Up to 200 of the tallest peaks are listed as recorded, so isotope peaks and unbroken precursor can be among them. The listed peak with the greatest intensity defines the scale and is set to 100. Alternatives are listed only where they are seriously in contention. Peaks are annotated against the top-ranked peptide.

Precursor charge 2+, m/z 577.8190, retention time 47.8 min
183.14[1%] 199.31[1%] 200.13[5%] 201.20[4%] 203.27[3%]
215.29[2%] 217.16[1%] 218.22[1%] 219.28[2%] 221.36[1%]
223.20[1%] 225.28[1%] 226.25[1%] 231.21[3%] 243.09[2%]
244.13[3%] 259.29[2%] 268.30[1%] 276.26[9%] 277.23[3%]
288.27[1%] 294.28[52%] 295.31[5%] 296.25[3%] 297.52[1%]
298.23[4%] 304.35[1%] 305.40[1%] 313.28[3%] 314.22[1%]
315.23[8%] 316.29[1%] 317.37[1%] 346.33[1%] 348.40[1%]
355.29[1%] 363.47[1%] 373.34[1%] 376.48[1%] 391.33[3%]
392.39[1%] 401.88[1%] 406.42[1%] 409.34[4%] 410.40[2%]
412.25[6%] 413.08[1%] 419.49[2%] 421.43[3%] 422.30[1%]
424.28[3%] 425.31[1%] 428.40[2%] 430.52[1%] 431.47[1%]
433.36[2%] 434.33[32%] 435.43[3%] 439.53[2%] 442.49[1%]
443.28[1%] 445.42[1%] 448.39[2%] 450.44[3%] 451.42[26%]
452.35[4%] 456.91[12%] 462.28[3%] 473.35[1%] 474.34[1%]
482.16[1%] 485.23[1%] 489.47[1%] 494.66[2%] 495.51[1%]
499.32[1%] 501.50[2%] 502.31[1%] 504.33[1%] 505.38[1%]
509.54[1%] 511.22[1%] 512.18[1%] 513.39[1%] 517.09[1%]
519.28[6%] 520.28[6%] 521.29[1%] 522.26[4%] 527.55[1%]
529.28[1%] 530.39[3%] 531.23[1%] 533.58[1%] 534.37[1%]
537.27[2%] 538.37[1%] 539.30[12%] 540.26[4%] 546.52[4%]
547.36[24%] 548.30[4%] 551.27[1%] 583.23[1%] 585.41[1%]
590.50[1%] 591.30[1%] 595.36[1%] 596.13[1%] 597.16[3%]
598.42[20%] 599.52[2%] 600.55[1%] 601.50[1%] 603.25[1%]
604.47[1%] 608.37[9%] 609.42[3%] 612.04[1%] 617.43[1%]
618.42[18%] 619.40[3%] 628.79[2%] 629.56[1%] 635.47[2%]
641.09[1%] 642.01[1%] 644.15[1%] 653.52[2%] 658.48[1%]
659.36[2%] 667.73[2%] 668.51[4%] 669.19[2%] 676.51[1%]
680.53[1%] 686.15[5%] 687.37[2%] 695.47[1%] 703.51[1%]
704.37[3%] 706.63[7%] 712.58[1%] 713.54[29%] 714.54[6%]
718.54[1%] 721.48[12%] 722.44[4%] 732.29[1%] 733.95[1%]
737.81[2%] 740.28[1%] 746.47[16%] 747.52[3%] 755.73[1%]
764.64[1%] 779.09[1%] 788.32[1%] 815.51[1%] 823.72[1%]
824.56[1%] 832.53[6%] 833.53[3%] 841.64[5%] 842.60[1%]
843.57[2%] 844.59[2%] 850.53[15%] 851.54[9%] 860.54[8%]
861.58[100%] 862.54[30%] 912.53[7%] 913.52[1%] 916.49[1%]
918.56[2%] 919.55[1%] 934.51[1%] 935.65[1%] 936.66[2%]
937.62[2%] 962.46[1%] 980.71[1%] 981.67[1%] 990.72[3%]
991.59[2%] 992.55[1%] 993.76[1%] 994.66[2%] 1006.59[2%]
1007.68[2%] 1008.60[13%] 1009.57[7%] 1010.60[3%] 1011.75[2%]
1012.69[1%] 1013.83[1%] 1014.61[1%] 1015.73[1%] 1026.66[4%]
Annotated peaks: {"276.26": "y2 +TR", "537.27": "y5 +SSS", "608.37": "y6 +A", "721.48": "y7 +L", "434.33": "b1 +(+304.21)-E", "547.36": "b2 +L", "618.42": "b3 +A", "861.58": "b6-H2O", "435.43": "b1 isotope", "538.37": "y5 isotope", "548.30": "b2 isotope", "609.42": "y6 isotope", "619.40": "b3 isotope", "722.44": "y7 isotope", "862.54": "b6-H2O isotope"}
Best hit: (+304.21)-ELASSSTR
Conf.: 95%
Modified residues: an iTRAQ 8-plex tag on the N-terminus | Formula: C40[13C]7H83N14[15N]O18 | Mass error: -1.0 ppm | Explained intensity: 32% | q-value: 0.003 | Protein match: Collagen alpha-1(XVII) chain (Col17a1, A0A0G2K449)

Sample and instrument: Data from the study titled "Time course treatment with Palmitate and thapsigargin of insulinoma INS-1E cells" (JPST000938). Source organism: Rattus rattus. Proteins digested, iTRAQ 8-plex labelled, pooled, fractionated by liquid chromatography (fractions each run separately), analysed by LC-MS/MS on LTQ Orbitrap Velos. Experimental condition: material: INS-1E insulinoma cells; strain: INS-1E. Proteolysis: trypsin. The fragmentation method was CID, and the measurements were made on LTQ Orbitrap Velos. MS2 resolution: low (0.5 m/z tolerance).